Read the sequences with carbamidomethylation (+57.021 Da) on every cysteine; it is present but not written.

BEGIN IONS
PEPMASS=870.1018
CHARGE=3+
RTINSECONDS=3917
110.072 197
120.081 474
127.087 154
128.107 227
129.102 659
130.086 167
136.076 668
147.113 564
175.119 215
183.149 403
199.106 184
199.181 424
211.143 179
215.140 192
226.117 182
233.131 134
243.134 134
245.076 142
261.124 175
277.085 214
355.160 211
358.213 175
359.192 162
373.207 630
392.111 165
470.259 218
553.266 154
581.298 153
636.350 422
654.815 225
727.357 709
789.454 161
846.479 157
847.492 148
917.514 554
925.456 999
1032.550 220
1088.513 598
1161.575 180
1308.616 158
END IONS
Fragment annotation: 110.072 = imm(H), 129.102 = y1-H2O, 130.086 = y1-NH3, 136.076 = imm(Y), 147.113 = y1, 183.149 = internal PL-CO, 199.106 = internal PT, 211.143 = internal PL, 215.140 = b2, 226.117 = internal GAP, 233.131 = internal M(+15.99)I-CO, 245.076 = internal DE, 261.124 = internal M(+15.99)I, 277.085 = internal EM(+15.99), 355.160 = internal PEGA, 373.207 = y3, 392.111 = internal DEM(+15.99), 581.298 = b11++, 636.350 = b6, 654.815 = b12++, 727.357 = y7, 846.479 = b8, 917.514 = b9, 925.456 = y9, 1032.550 = b10, 1088.513 = y10, 1161.575 = b11, 1308.616 = b12
Putative peptide: ITVHANPLADEM(+15.99)IVYPTPEGAPEK (prob. 0.99)
Calculated mass: 2607.2891 Da | Matched intensity: 78% | Backbone bonds with an ion: 12 of 23 | From protein: Peptidyl-prolyl cis-trans isomerase (PHATRDRAFT_23203, B7GAH5) | Location: 162-185 | Protein's organism: Phaeodactylum tricornutum | Order not shown by the fragments: I1-T2, V3-N6, P7-L8, I13-V14, P16-T17, P18-A21, P22-E23

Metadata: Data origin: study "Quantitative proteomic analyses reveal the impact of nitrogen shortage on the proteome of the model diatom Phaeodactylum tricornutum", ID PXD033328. The biological source of the sample is Phaeodactylum tricornutum. Sample details: strain: Pt1 CCMP2561; material: cells; time: 7 days. Protease for the digest: trypsin. Fragmentation was carried out by HCD, with Q Exactive HF as the instrument.